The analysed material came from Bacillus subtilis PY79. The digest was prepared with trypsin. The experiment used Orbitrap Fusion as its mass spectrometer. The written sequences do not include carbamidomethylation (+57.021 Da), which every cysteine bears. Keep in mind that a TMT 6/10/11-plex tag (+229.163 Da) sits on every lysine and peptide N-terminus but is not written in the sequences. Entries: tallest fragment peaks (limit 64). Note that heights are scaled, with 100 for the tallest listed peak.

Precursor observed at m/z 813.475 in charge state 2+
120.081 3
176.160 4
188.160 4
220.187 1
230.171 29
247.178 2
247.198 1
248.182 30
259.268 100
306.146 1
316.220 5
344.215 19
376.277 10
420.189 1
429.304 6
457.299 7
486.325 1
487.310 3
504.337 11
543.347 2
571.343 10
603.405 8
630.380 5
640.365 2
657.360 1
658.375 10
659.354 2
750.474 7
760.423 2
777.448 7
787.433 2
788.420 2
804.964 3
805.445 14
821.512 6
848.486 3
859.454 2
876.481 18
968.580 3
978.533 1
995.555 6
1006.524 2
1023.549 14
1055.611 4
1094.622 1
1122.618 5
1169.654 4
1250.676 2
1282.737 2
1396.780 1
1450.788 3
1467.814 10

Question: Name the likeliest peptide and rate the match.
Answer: NLNSFAFVQK
Confidence: 0.99

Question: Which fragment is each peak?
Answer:
376.28 y1+ +K
504.34 y2+ +Q
603.41 y3+ +V
750.47 y4+ +F
821.51 y5+ +A
968.58 y6+ +F
1055.61 y7+ +S
1169.65 y8+ +N
1282.74 y9+ +L
344.22 b1+ +N
457.30 b2+ +L
571.34 b3+ +N
658.38 b4+ +S
805.45 b5+ +F
876.48 b6+ +A
1023.55 b7+ +F
1122.62 b8+ +V
1250.68 b9+ +Q
486.33 y2-H2O+
487.31 y2-NH3+
640.37 b4-H2O+
787.43 b5-H2O+
788.42 b5-NH3+
859.45 b6-NH3+
1006.52 b7-NH3+
316.22 a1+
429.30 a2+
543.35 a3+
630.38 a4+
777.45 a5+
848.49 a6+
995.56 a7+
1094.62 a8+
804.96 precursor-NH3++
306.15 int(SFA)
420.19 int(NSFA)
120.08 F immonium
230.17 whole tag

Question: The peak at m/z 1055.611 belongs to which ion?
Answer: The peak at m/z 1055.611 belongs to y7+, i.e. the last 7 residues (SFAFVQK), charge 1+.

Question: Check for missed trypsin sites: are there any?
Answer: There are none.

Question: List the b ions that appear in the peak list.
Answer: b1, b2, b3, b4, b5, b6, b7, b8 and b9.

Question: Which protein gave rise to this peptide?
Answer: Aspartyl/glutamyl-tRNA(Asn/Gln) amidotransferase subunit B (gatB, O30509), residues 214 to 223.